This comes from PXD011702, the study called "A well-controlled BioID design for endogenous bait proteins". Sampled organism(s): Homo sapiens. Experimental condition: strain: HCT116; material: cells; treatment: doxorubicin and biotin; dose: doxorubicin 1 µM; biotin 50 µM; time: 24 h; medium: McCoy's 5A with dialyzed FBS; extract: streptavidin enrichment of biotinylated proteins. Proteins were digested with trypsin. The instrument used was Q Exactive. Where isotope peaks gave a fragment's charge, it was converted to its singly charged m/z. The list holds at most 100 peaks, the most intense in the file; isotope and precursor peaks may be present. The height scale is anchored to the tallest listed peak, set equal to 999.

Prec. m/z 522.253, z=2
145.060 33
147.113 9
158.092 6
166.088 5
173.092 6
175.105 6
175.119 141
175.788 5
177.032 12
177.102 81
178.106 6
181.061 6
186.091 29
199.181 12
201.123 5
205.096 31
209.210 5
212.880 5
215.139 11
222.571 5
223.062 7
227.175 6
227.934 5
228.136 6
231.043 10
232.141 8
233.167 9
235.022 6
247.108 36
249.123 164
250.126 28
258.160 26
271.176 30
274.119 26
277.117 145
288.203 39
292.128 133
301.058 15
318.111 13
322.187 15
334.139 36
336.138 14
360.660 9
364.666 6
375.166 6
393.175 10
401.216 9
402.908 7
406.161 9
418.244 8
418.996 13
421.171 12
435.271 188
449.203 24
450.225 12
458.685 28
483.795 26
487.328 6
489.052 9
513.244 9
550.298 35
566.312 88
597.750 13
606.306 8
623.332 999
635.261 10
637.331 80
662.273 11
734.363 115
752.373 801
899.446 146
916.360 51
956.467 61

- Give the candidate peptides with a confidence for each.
  SGFEGMFIR - almost certain

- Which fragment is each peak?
  145.06: b2; 158.09: y1-NH3; 175.12: y1; 177.10: internal GF-CO; 178.11: internal GF-CO 13C; 205.10: internal GF; 249.12: internal FE-CO; 250.13: internal FE-CO 13C; 271.18: y2-NH3; 274.12: b3-H2O; 277.12: internal FE; 288.20: y2; 292.13: b3; 318.11: internal EGM; 334.14: internal GFE; 336.14: internal GMF; 393.18: a4; 418.24: y3-NH3; 421.17: b4; 435.27: y3; 450.23: y7²⁺; 513.24: precursor-H2O²⁺; 566.31: y4; 606.31: y5-NH3; 623.33: y5; 734.36: y6-H2O; 752.37: y6; 899.45: y7; 956.47: y8

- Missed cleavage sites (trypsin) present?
  Zero missed sites.

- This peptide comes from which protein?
  E3 SUMO-protein ligase RanBP2 (RANBP2, P49792), residues 1773 to 1781.

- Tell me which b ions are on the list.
  b2, b3 and b4.

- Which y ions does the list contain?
  y1, y2, y3, y4, y5, y6, y7 and y8.